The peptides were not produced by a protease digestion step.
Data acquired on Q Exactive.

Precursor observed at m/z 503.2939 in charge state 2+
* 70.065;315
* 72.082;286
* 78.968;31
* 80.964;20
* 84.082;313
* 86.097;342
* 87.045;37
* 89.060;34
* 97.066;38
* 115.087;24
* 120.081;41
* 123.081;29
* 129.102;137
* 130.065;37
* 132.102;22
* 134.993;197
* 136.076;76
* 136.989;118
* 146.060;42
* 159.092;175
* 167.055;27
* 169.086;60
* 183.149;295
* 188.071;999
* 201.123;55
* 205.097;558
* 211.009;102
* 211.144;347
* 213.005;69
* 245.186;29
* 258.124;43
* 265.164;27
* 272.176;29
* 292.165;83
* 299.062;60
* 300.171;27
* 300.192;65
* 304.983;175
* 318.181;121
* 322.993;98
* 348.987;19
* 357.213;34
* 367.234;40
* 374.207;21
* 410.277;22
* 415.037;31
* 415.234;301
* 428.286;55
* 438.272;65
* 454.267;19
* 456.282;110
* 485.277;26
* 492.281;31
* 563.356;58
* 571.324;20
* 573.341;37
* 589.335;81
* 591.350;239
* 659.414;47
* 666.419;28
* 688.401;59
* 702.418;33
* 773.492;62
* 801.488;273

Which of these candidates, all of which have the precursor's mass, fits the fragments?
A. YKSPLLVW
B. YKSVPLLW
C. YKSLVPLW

Best fit: C
How many b and y ions does each candidate match? 5 for A, 5 for B and 8 for C.

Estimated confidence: very high
Interpreted peaks: 205.097 y_1, 86.097 imm L/I, 70.065 imm P, 84.082 imm K-NH3, 415.234 y_3, 72.082 imm V, 801.488 b_7, 591.350 b_5, 159.092 imm W, 318.181 y_2, 292.165 b_2, 136.076 imm Y, 300.192 int(SLV), 773.492 a_7, 688.401 b_6, 563.356 a_5, 428.286 int(KSLV), 573.341 b_5-H2O, 492.281 b_4, 300.171 y_2-H2O